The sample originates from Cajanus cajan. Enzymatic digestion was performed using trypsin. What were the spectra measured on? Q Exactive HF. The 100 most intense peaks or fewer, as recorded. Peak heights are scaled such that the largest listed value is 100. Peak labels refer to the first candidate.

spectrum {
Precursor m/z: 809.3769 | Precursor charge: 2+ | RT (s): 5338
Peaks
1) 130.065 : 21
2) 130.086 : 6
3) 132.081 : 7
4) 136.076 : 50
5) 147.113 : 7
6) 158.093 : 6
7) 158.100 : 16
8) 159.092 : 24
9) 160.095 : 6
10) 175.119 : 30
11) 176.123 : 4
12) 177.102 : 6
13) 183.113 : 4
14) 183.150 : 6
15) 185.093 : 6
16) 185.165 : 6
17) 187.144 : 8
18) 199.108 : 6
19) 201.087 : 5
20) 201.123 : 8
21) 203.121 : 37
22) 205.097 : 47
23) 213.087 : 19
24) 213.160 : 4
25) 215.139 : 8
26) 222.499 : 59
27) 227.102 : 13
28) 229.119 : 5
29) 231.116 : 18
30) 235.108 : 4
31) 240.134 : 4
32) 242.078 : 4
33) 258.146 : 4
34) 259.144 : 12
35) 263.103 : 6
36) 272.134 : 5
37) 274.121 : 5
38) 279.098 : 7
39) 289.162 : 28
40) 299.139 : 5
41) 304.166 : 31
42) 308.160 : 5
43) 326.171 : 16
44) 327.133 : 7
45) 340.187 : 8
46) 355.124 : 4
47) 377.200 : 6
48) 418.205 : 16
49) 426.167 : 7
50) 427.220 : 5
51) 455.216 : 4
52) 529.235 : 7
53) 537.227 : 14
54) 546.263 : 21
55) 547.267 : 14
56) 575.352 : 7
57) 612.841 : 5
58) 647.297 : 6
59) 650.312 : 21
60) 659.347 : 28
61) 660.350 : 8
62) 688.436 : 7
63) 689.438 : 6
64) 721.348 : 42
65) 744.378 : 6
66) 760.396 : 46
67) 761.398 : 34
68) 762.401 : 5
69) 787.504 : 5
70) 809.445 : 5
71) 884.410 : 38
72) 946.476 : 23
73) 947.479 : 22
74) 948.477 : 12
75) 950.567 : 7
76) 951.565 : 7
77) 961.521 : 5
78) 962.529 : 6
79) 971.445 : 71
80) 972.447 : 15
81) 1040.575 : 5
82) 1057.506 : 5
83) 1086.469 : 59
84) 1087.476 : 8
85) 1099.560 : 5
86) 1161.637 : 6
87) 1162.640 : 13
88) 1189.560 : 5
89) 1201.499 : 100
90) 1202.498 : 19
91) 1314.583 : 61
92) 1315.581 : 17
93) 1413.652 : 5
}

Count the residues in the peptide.
Peptide length = 14 residues.

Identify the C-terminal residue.
Arginine (R).

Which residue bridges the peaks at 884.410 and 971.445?
Observed difference: 87.035. Matching residue: serine (S). Residue mass: 87.032.

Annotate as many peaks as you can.
136.08 imm(Y)
158.09 y1-NH3
175.12 y1
176.12 y1 M+1
177.10 a2
185.17 int. VL-CO
201.12 int. LD-CO
205.10 b2
213.16 int. VL
229.12 int. LD
235.11 int. YA
274.12 int. LC[+57.0215]
304.17 b3
377.20 y3
537.23 y4
650.31 y5
721.35 y6
884.41 y7
971.45 y8
972.45 y8 M+1
1086.47 y9
1087.48 y9 M+1
1201.50 y10
1202.50 y10 M+1
1314.58 y11
1315.58 y11 M+1
1413.65 y12

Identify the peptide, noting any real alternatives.
FGVLDDSYALC[+57.0215]MAR - 99%
Probable second peptide in the scan: MVFDYYASGAEDQWTLQENR, 3+, precursor 808.36. Ions: b2 231.12, y2 289.16, y3 418.21, y4 546.26, y5 659.35, y6 760.40, y7 946.48, y9 1189.56